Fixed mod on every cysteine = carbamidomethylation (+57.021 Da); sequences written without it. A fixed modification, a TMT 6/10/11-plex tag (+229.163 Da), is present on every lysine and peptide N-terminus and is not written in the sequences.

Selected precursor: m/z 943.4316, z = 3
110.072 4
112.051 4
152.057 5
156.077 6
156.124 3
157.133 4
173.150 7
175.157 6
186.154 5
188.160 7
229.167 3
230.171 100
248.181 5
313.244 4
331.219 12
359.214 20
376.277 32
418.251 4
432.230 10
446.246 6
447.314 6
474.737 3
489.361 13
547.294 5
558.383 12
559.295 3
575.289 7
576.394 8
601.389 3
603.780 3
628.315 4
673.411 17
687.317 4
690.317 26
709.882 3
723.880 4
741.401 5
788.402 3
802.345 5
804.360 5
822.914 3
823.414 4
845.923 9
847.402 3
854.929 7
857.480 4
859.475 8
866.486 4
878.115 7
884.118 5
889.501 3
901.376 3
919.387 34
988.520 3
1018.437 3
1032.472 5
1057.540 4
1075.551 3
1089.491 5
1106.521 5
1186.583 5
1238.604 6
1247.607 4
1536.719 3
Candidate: ESEDNDLGKES[+79.9663]EGEDS[+79.9663]LK (prob. 99%)
Precursor error: +2.5 ppm; Share of listed intensity explained: 63%; Bond coverage: 12 of 17; Protein match: 17S U2 SnRNP complex component HTATSF1 (Htatsf1, Q8BGC0); Residues the ladder does not order: S11-S16
Peak annotations:
110.072 4 ?
112.051 4 ?
152.057 5 ?
156.077 6 ?
156.124 3 ?
157.133 4 ?
173.150 7 ?
175.157 6 ?
186.154 5 ?
188.160 7 ?
229.167 3 ?
230.171 100 cleaved tag
248.181 5 ?
313.244 4 ?
331.219 12 a1
359.214 20 b1
376.277 32 y1
418.251 4 a2
432.230 10 ?
446.246 6 b2
447.314 6 ?
474.737 3 ?
489.361 13 y2
547.294 5 a3
558.383 12 y3-H3PO4
559.295 3 ?
575.289 7 b3
576.394 8 ?
601.389 3 ?
603.780 3 ?
628.315 4 ?
673.411 17 y4-H3PO4
687.317 4 ?
690.317 26 b4
709.882 3 ?
723.880 4 b9++
741.401 5 ?
788.402 3 b10++
802.345 5 ?
804.360 5 b5
822.914 3 b11-H3PO4++
823.414 4 b11-H3PO4++ isotope
845.923 9 ?
847.402 3 ?
854.929 7 ?
857.480 4 ?
859.475 8 y6-H3PO4
866.486 4 ?
878.115 7 ?
884.118 5 ?
889.501 3 ?
901.376 3 b6-H2O
919.387 34 b6
988.520 3 y7-H3PO4
1018.437 3 ?
1032.472 5 b7
1057.540 4 ?
1075.551 3 ?
1089.491 5 b8
1106.521 5 ?
1186.583 5 ?
1238.604 6 ?
1247.607 4 ?
1536.719 3 ?

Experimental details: In terms of species, the sample is from Mus musculus. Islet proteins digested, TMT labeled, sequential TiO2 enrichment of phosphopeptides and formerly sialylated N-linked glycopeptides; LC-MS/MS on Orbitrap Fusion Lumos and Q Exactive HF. The sample: strain: C57BL/6J; material: pancreatic islets.